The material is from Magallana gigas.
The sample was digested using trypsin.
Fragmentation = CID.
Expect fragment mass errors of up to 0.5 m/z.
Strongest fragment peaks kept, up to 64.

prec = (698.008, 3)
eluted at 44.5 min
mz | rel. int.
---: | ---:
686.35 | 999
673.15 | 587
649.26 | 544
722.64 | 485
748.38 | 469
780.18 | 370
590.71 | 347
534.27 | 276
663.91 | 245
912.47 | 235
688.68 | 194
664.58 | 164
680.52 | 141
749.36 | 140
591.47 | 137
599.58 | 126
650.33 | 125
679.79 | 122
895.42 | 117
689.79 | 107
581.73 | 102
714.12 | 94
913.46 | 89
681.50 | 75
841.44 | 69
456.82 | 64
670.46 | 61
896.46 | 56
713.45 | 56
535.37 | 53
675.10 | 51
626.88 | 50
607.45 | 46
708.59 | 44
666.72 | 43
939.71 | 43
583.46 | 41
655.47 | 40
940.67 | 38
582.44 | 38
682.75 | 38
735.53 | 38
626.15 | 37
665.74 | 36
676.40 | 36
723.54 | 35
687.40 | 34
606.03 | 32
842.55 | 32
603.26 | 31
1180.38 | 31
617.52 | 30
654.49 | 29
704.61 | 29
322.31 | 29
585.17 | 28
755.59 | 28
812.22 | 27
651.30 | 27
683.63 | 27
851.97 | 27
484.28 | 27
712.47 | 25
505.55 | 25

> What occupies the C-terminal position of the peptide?
Arginine, R.

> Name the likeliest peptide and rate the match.
NQKVIEEAPSTFVDPDM[+15.9949]R
Confidence in the match: 99%
Competing matches: none close

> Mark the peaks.
322.31 -> y2 | 534.27 -> y4 | 649.26 -> y5 | 748.38 -> y6 | 895.42 -> y7 | 590.71 -> y10^2+ | 755.59 -> y13^2+ | 583.46 -> b5 | 712.47 -> b6 | 841.44 -> b7 | 912.47 -> b8 | 456.82 -> b8^2+ | 599.58 -> b11^2+ | 673.15 -> b12^2+ | 722.64 -> b13^2+ | 780.18 -> b14^2+ | 581.73 -> y10-H2O^2+ | 663.91 -> b12-H2O^2+ | 535.37 -> y4 13C | 650.33 -> y5 13C | 749.36 -> y6 13C | 842.55 -> b7 13C | 896.46 -> y7 13C | 913.46 -> b8 13C

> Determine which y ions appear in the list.
y2, y4, y5, y6, y7, y10 and y13.